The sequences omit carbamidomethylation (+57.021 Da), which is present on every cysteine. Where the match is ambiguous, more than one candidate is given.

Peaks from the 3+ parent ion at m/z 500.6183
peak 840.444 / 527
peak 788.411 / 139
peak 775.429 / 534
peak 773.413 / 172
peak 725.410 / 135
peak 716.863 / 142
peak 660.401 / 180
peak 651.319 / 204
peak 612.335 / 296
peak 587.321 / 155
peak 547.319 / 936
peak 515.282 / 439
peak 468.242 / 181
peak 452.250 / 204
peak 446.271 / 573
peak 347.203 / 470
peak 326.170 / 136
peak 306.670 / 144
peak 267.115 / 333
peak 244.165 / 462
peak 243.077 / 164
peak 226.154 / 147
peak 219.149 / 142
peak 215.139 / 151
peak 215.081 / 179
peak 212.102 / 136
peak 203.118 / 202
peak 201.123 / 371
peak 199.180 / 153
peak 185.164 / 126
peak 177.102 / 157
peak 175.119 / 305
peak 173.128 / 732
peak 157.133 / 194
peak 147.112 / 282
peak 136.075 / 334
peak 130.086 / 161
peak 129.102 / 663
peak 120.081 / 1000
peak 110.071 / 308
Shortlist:
  SGKLEPIDITVATR (0.99)
Mods: none
Chemical formula: C65H114N18O22
Precursor error: -1.6 ppm
Share of listed intensity explained: 37%
Bonds covered: 8 of 13
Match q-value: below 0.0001
Observed mass: 1498.833 Da
Residues whose order the peaks leave open: S1-E5, A12-T13
Fragment ions: [(175.119, "y1"), (306.670, "b6^2"), (326.170, "int(PID)"), (347.203, "y3"), (446.271, "y4"), (515.282, "b5"), (547.319, "y5"), (612.335, "b6"), (660.401, "y6"), (775.429, "y7"), (840.444, "b8")]

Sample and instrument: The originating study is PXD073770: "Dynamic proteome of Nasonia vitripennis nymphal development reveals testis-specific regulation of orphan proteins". Biological source: Nasonia vitripennis. The protein sample was treated with trypsin for digestion. Tandem mass spectra were obtained on Q Exactive HF.